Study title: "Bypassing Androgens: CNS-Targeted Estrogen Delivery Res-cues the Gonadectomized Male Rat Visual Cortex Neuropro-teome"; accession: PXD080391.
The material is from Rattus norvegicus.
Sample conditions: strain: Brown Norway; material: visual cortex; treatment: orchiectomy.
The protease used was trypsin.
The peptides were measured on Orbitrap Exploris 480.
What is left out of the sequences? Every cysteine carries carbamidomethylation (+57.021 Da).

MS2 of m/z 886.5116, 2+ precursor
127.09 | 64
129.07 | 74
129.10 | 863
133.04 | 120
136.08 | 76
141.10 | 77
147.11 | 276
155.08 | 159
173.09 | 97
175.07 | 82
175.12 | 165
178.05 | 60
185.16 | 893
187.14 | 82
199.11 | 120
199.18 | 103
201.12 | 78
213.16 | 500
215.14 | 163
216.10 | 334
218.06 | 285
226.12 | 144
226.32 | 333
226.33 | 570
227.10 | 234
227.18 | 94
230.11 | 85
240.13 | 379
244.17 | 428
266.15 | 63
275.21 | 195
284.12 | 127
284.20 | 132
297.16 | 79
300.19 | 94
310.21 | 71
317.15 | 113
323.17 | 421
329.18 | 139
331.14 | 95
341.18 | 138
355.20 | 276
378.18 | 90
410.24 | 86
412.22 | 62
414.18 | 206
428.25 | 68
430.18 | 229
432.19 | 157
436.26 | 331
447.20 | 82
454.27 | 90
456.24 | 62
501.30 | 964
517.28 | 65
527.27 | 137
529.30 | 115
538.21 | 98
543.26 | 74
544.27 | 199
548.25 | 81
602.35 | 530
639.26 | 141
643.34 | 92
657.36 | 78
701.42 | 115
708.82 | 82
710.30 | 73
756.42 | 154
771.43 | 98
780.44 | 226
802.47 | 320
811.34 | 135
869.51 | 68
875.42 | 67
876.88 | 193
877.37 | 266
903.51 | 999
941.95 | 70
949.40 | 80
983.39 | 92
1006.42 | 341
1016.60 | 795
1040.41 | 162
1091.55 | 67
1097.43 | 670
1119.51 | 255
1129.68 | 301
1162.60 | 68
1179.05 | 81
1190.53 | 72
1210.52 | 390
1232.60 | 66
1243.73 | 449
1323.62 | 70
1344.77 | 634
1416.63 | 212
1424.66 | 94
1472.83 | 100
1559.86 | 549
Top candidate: VISQTNLITTVTPEKK
Assignment confidence: 99%
Molecular formula: C78H138N20O26; Theoretical neutral mass: 1771.0091 Da; Error: -0.3 ppm; Intensity explained: 53%; Cleavages seen: 13 of 15; Stretches of unproven order: V1-I2, P13-E14
Peak identities:
| m/z | ion |
|---|---|
| 903.51 | y8 |
| 501.30 | y4 |
| 185.16 | a2 |
| 129.10 | y1-H2O |
| 1016.60 | y9 |
| 1344.77 | y12 |
| 1559.86 | y14 |
| 602.35 | y5 |
| 213.16 | b2 |
| 1243.73 | y11 |
| 216.10 | int SQ |
| 802.47 | y7 |
| 1129.68 | y10 |
| 147.11 | y1 |
| 355.20 | int PEK |
| 227.10 | int PE |
| 780.44 | y14++ |
| 275.21 | y2 |
| 215.14 | int IT |
| 756.42 | b7 |
| 329.18 | int ISQ |
| 199.11 | int TP |
| 701.42 | y6 |
| 529.30 | b5 |
| 317.15 | int SQT |
| 199.18 | int LI-CO |
| 1472.83 | y13 |
| 771.43 | y14-H2O++ |
| 300.19 | b3 |
| 227.18 | int LI |
| 643.34 | b6 |
| 410.24 | b4-H2O |
| 230.11 | int QT |
| 187.14 | int IT-CO |
| 201.12 | int IS |
| 428.25 | b4 |
| 869.51 | b8 |
| 456.24 | int TPEK |